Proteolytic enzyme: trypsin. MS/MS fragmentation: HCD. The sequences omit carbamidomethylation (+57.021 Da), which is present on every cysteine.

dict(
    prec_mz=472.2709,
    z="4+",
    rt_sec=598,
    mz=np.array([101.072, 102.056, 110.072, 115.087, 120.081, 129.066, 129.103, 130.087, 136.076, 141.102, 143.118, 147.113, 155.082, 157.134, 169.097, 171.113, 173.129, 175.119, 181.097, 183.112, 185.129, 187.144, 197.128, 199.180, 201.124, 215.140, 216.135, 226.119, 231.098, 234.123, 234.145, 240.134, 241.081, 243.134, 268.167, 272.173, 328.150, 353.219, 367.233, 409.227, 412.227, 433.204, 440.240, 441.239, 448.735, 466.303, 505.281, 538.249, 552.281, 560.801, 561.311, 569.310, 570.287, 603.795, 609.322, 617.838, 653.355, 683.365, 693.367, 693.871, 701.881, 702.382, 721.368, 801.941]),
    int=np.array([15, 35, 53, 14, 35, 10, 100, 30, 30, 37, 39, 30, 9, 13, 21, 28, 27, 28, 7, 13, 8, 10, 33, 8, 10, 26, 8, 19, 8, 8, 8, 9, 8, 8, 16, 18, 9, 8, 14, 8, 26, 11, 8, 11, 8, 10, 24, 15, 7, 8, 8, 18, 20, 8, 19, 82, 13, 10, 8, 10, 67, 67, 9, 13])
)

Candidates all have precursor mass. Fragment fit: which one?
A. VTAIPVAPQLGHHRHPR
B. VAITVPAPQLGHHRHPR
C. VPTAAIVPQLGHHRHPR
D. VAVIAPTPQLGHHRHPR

B

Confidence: confident
Labelled peaks:
175.119	y1
272.173	y2
409.227	y3
702.382	y5
448.735	y7++
505.281	y8++
569.310	y9++
617.838	y10++
412.227	y10+++
653.355	y11++
701.881	y12++
801.941	y14++
171.113	b2
560.801	y9-NH3++
609.322	y10-NH3++
693.367	y12-NH3++
367.233	b4-H2O
466.303	b5-H2O
143.118	a2
141.102	PA-CO internal
157.134	AI-CO internal
169.097	PA internal
173.129	TV-CO internal
183.112	TV-H2O internal
185.129	AI internal
187.144	IT-CO internal
197.128	VP internal
201.124	TV internal
215.140	IT internal
226.119	PQ internal
268.167	VPA internal
101.072	immonium Q
110.072	immonium H
693.871	y12-NH3++ 13C